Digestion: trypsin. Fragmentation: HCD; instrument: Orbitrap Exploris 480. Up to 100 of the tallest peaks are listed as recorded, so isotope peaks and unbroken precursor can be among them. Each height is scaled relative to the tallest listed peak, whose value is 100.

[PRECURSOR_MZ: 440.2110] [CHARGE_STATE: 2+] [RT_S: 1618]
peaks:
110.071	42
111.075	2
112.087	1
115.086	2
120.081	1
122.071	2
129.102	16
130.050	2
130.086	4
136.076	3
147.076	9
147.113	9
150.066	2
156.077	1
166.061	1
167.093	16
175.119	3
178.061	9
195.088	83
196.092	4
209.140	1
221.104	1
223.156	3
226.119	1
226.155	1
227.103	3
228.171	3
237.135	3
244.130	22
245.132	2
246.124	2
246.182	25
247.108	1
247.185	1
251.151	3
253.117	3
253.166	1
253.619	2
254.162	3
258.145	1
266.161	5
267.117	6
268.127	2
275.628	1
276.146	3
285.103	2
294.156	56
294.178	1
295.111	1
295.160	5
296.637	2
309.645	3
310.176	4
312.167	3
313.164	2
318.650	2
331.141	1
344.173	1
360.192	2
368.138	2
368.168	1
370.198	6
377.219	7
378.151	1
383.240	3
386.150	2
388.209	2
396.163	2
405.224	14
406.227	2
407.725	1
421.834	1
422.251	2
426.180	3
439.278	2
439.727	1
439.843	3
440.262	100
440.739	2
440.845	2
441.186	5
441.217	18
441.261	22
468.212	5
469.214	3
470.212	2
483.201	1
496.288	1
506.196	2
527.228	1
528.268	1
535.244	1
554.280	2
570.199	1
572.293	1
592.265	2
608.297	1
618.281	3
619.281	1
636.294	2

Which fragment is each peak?
147.076 is y1 | 244.130 is y2 | 251.151 is b2 | 388.209 is b3 | 535.244 is b4 | 268.127 is b4^2 | 636.294 is b5 | 318.650 is b5^2 | 130.050 is y1-NH3 | 226.119 is y2-H2O | 227.103 is y2-NH3 | 370.198 is b3-H2O | 572.293 is b5-CH4SO | 618.281 is b5-H2O | 309.645 is b5-H2O^2 | 223.156 is a2 | 608.297 is a5 | 368.138 is HM(+15.99)T-H2O internal | 386.150 is HM(+15.99)T internal | 483.201 is HM(+15.99)TP internal | 110.071 is H immonium | 111.075 is H immonium 13C | 245.132 is y2 13C | 619.281 is b5-H2O 13C

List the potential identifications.
HIHM(+15.99)TPQ
Assignment confidence: 95%
Could also be: none

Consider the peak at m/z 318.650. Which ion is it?
The ion at m/z 318.650 is b5^2, corresponding to the first 5 residues (HIHMT), charge 2+.

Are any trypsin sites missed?
No missed sites.

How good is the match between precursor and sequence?
Calculation gives m/z 440.2107, hence an error of +0.7 ppm.